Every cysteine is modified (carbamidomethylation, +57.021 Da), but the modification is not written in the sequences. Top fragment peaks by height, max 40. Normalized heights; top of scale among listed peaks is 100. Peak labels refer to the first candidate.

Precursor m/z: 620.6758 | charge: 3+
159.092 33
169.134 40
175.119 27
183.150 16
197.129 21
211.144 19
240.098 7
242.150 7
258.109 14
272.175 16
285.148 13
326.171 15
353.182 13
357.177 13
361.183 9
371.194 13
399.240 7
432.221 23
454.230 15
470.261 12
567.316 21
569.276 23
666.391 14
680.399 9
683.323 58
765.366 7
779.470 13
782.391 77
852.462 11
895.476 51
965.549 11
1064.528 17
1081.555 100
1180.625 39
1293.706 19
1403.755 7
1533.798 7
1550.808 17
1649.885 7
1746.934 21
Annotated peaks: y1 = 175.119, y3 = 361.183, y4 = 432.221, y5 = 569.276, y6 = 683.323, y7 = 782.391, y8 = 895.476, y9 = 1081.555, y10 = 1180.625, y11 = 1293.706, y13 = 1550.808, y14 = 1649.885, y15 = 1746.934, b2 = 211.144, b5 = 567.316, b6 = 680.399, b7 = 779.470, b8 = 965.549, y7-NH3 = 765.366, y9-NH3 = 1064.528, y12-H2O = 1403.755, a2 = 183.150, internal PV-CO = 169.134, internal PV = 197.129, internal EQ-H2O = 240.098, internal QL = 242.150, internal EQ = 258.109, internal PVE = 326.171, internal EQL-H2O = 353.182, internal VEQ = 357.177, internal EQL = 371.194, internal LVW = 399.240, internal PVEQ = 454.230, internal VEQL = 470.261, Imm-W = 159.092
Best candidate: LPVEQLVWIVNHAADR (99%)
Formula: C85H134N24O23
Calculated mass: 1859.0054 Da
Backbone bonds with an ion: 13 of 15
Protein match: Long-chain-fatty-acid--CoA ligase (SRIMR7_18800, A0ABY3Z6Y0)
Protein positions: 99-114
Taxon: Streptomyces rimosus
Measured neutral mass: 1859.006 Da
Residues whose order the peaks leave open: E4-Q5, A14-D15

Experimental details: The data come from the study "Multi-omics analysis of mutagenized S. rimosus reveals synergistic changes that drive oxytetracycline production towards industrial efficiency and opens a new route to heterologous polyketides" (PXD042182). The sample was prepared from Streptomyces rimosus subsp. rimosus. Sample details: material: cells. Proteolysis was carried out with trypsin. Spectrometer: Q Exactive HF. Where isotope peaks gave a fragment's charge, it was converted to its singly charged m/z.